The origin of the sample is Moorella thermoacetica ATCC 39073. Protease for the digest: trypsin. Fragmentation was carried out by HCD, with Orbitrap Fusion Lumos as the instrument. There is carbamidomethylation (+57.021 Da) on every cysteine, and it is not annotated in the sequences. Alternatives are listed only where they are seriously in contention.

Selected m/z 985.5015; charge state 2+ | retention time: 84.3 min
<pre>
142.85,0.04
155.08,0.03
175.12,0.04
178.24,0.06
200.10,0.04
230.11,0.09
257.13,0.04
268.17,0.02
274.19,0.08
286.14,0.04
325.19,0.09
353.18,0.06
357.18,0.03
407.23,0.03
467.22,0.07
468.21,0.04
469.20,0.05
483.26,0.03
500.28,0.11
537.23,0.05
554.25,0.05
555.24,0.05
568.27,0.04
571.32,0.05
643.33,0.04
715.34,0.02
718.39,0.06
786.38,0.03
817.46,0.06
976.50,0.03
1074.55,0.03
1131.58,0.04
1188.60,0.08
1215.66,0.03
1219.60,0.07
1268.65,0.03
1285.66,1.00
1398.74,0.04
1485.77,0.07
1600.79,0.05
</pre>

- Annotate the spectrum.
  - 155.08: internal-PG
- 175.12: y(1)
- 200.10: b(2)
- 257.13: b(3)
- 268.17: internal-LPG
- 274.19: y(2)
- 286.14: internal-GLD
- 325.19: internal-LPGG
- 353.18: b(4)-NH3
- 357.18: internal-AGLD
- 467.22: b(5)-H2O
- 468.21: b(5)-NH3
- 469.20: internal-PGGGAE
- 483.26: y(4)-NH3
- 500.28: y(4)
- 554.25: b(6)-H2O
- 555.24: b(6)-NH3
- 571.32: y(5)
- 643.33: y(13)²⁺
- 718.39: y(6)
- 817.46: y(7)
- 976.50: p-H2O²⁺
- 1074.55: y(10)
- 1131.58: y(11)
- 1188.60: y(12)
- 1285.66: y(13)
- 1398.74: y(14)
- 1485.77: y(15)
- 1600.79: y(16)

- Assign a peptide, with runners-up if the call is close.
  {"QAGLDSLPGGGAEVFAPEVR": 0.99}

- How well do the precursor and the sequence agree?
  Calculated m/z 985.5025 implies an error of -1.0 ppm.

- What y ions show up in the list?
  y1, y2, y4, y5, y6, y7, y10, y11, y12, y13, y14, y15 and y16.

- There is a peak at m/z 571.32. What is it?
  The peak at m/z 571.32 is the ion y(5), which here means the last 5 residues (APEVR), charge 1+.